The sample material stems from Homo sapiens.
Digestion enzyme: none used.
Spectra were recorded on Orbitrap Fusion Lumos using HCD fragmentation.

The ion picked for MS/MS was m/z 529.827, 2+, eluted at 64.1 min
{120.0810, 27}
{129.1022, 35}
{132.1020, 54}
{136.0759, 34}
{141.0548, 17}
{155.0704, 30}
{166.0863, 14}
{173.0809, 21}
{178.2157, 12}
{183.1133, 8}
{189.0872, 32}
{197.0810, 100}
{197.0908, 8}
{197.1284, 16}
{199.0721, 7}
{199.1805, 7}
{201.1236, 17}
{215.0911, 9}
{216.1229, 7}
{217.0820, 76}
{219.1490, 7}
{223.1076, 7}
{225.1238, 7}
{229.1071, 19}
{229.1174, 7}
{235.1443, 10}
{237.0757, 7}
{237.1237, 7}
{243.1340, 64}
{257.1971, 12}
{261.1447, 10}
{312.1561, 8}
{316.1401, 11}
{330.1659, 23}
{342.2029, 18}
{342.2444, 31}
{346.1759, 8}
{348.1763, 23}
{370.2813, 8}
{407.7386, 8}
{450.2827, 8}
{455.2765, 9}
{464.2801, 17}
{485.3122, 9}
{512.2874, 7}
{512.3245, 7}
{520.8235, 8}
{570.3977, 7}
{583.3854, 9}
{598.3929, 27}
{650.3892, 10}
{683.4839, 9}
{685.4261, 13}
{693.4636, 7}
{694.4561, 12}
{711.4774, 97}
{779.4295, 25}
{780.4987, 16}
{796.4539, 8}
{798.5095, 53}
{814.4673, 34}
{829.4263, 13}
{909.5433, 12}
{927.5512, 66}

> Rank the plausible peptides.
{"KKLDLISEL": "secure, 99%"}

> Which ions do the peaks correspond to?
711.4774 is b6 | 217.0820 is internal SE | 927.5512 is b8 | 243.1340 is y2-H2O | 132.1020 is y1 | 798.5095 is b7 | 189.0872 is internal SE-CO | 598.3929 is b5 | 330.1659 is y3-H2O | 348.1763 is y3 | 342.2029 is internal LDL | 464.2801 is b8^2 | 201.1236 is internal IS | 780.4987 is b7-H2O | 694.4561 is b6-NH3 | 909.5433 is b8-H2O | 257.1971 is b2 | 261.1447 is y2 | 455.2765 is b8-H2O^2 | 683.4839 is a6 | 485.3122 is b4 | 370.2813 is b3 | 520.8235 is precursor-H2O^2 | 183.1133 is internal IS-H2O | 693.4636 is b6-H2O | 229.1174 is internal LD | 199.0721 is internal SE-H2O | 570.3977 is a5

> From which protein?
WASH complex subunit 4 (WASHC4, Q2M389), residues 585 to 593.

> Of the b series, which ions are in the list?
b2, b3, b4, b5, b6, b7 and b8.